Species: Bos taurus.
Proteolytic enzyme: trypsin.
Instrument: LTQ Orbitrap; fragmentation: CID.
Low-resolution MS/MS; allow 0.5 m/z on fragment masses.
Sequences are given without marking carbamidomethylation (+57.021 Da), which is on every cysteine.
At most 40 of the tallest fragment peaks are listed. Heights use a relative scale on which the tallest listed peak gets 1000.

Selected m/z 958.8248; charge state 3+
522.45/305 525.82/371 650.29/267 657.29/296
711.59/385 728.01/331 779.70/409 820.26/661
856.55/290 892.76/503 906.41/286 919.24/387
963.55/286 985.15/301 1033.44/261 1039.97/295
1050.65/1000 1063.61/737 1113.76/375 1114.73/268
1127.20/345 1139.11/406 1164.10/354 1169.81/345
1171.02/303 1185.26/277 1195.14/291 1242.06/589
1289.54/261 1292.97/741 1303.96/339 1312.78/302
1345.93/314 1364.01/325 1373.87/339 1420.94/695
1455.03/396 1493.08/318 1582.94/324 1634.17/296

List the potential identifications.
#1 RLSLEAEGAGEGAAAAGAELSALEEAFRK, probability 0.99

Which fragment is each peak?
[(650.29, "y20+++ or y5"), (657.29, "b14++"), (728.01, "b16++"), (779.70, "y6"), (856.55, "b8 or b19++"), (892.76, "y7"), (963.55, "y8"), (1039.97, "b23-H2O++"), (1050.65, "y9"), (1164.10, "y10"), (1242.06, "b13"), (1292.97, "y11"), (1312.78, "b14"), (1364.01, "y12"), (1420.94, "y13"), (1455.03, "b16"), (1582.94, "b18"), (1634.17, "y16")]